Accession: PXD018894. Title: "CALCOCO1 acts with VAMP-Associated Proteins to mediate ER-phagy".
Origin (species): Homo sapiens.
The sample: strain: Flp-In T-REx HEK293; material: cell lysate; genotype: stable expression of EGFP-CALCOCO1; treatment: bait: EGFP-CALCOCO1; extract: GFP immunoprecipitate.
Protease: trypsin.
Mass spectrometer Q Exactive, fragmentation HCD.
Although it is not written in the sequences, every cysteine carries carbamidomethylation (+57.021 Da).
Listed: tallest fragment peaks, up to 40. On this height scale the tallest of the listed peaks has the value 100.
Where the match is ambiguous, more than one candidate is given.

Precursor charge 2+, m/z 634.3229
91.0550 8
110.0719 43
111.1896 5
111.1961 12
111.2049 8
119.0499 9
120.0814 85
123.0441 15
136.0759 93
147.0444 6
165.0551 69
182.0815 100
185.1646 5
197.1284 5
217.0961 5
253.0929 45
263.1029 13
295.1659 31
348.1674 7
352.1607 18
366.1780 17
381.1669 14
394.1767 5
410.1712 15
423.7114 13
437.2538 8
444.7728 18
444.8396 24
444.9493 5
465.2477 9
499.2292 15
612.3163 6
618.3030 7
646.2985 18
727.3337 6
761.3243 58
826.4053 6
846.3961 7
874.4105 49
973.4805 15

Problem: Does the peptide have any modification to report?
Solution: No.

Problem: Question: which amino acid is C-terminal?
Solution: Tyrosine, Y.

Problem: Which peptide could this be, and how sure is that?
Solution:
1) FDFVHDLVLY - near certain, 99%

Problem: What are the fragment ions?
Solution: 110.0719 = immonium H; 120.0814 = immonium F; 136.0759 = immonium Y; 182.0815 = y1+; 253.0929 = internal HD; 263.1029 = b2+; 295.1659 = y2+; 352.1607 = internal VHD; 366.1780 = internal HDL; 381.1669 = b6++; 410.1712 = b3+; 465.2477 = internal VHDL; 499.2292 = internal DFVH; 618.3030 = a5+; 646.2985 = b5+; 761.3243 = b6+; 874.4105 = b7+; 973.4805 = b8+

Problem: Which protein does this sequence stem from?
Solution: Clathrin heavy chain 1 (CLTC, Q00610), residues 781 to 790.